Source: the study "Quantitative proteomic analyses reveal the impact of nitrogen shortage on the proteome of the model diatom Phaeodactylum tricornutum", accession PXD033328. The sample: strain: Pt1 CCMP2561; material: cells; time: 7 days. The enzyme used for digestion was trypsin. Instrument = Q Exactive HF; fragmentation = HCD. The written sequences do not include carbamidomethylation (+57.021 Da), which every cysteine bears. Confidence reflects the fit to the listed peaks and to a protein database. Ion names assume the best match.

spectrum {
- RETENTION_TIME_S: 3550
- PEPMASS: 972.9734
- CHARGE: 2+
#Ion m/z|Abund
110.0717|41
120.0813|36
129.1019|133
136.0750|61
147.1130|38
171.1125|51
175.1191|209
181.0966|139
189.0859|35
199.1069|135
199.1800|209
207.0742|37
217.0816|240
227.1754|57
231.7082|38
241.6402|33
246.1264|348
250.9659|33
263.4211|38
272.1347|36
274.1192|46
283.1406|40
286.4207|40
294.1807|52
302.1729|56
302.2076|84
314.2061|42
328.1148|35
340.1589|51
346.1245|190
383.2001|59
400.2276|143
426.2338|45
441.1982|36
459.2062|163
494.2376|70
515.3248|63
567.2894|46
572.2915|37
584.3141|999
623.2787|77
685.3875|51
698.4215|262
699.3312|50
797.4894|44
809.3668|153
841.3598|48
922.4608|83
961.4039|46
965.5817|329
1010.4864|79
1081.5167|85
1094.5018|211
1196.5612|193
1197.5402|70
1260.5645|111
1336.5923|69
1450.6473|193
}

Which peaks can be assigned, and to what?
ion	m/z
y1	175.12
y3	400.23
y5	584.31
y6	699.33
y8	961.40
y11	1260.56
b2	227.18
b3	314.21
b5	572.29
b6	685.39
y3-NH3	383.20
y5-NH3	567.29
y9-CH4SO	1010.49
a2	199.18
int DDP	328.11
int SEE	346.12
int LSEE	459.21

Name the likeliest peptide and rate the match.
ILSEEIDAIM[Oxidation]DDPSPQR, fairly high

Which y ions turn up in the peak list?
y1, y3, y5, y6, y8 and y11.